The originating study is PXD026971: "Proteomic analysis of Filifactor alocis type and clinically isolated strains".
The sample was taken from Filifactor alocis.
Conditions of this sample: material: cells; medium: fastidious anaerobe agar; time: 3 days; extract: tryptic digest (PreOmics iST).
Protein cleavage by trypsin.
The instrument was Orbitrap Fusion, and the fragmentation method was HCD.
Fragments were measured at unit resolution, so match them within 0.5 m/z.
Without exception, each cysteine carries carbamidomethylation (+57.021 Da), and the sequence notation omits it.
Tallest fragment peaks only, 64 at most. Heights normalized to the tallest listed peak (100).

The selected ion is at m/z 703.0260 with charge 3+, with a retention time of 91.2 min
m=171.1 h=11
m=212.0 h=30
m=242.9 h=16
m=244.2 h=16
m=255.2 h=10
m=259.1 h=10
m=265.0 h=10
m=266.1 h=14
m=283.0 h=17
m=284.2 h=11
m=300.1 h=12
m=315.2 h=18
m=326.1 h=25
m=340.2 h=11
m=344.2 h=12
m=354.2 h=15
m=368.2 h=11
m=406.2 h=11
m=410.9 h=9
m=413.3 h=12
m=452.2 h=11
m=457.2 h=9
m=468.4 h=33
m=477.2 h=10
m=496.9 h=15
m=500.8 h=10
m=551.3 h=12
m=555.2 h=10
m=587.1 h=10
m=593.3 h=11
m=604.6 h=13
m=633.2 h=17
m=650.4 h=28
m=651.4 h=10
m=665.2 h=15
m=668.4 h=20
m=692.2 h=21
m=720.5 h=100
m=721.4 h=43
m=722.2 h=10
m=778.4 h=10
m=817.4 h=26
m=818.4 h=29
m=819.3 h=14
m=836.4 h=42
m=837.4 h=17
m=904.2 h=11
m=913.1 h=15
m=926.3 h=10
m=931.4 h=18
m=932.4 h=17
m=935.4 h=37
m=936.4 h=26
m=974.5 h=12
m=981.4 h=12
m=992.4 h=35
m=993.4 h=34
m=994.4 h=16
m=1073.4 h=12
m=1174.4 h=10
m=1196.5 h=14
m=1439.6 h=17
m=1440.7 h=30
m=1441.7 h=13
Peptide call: no peptide assigned